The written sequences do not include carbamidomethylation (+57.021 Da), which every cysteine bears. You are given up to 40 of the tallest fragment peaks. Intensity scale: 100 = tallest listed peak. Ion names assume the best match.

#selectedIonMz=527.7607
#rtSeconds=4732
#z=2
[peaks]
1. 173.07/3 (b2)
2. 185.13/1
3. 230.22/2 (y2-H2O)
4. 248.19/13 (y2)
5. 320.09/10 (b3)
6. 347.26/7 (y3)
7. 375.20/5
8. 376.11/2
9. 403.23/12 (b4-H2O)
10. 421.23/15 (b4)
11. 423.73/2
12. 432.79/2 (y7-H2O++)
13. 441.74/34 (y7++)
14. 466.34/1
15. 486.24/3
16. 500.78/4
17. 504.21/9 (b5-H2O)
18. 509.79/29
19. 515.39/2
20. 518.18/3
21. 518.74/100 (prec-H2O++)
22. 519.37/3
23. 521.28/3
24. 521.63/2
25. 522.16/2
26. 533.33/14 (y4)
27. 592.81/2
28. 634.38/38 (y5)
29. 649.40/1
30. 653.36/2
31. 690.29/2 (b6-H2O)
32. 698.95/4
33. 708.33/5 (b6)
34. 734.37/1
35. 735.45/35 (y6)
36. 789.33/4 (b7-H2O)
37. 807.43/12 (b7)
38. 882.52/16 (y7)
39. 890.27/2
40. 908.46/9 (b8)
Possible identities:
- GDFTTWVTK	almost certain
Elemental formula: C49H71N11O15
Bond coverage: 7 of 8
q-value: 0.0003
Protein's organism: Prymnesium parvum
Order not fixed by the main ion series: G1-D2

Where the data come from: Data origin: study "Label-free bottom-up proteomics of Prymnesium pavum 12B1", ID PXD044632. The material is from Prymnesium parvum. Proteins were subjected to digestion with trypsin. The spectra come from Orbitrap Fusion, and fragmentation was by CID. The fragment scans are low resolution (about ±0.5 m/z).